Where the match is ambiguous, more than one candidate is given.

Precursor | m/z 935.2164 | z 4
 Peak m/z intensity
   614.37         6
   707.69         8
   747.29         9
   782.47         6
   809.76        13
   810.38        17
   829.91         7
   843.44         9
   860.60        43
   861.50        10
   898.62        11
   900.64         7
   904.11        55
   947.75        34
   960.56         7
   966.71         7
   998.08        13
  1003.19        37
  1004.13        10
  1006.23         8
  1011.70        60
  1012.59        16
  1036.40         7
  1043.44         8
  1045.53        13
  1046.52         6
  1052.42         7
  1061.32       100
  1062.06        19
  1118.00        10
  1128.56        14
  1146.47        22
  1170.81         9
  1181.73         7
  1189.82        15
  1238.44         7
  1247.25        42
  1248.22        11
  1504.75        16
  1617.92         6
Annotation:
  782.47 y6
  1170.81 y9 +VM[+57.0215]T
  810.38 y13++
  904.11 y15++ +ST
  947.75 y16++ +S
  1011.70 y17++ +Q
  1061.32 y18++ +V
  1118.00 y19++ +I
  1189.82 y21++ +SG
  1247.25 y22++ +D
  898.62 y24+++ +TV
  998.08 y27+++ +LGQ
  747.29 b6
  1045.53 b9 +LGQ
  1504.75 b14
  1617.92 b15 +I
  966.71 b18++ +VQS
  843.44 b7-NH3
  900.64 b8-NH3
  860.60 b7 or y14++
  1128.56 b10-H2O or y30+++
  1146.47 b10 or y20++
  1046.52 b9 iso1
Suggested sequence: LNQYDLLGQTVDSGIVQSSTGEYVVM[+57.0215]TTHFHLK
Est. probability: 10%
Other possibilities: LNQYDLLGQTVDSGIVQSSTGEYVVMTTH[+57.0215]FHLK [10%]; LNQYDLLGQTVDSGIVQSSTGEYVVMTTHFH[+57.0215]LK [10%]; LNQYDLLGQTVDSGIVQSSTGE[+57.0215]YVVMTTHFHLK [5%]
The doubt is over which residue is modified.
Neutral mass: 3736.836 Da

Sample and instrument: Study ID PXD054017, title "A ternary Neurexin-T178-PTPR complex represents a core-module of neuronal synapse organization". The study covers Mus musculus and Rattus norvegicus. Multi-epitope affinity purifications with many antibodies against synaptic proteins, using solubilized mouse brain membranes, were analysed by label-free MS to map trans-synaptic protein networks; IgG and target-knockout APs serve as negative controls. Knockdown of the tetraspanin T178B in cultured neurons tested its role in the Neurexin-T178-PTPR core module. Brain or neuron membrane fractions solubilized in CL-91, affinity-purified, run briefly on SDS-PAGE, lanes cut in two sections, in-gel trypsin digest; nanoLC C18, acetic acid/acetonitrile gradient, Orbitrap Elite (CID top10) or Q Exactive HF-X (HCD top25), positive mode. Sample conditions: material: brain membrane fraction; treatment: affinity purification with anti-GBRA1; method: Orbitrap Elite, CID top10. Digestion: trypsin. Expect fragment mass errors of up to 0.5 m/z.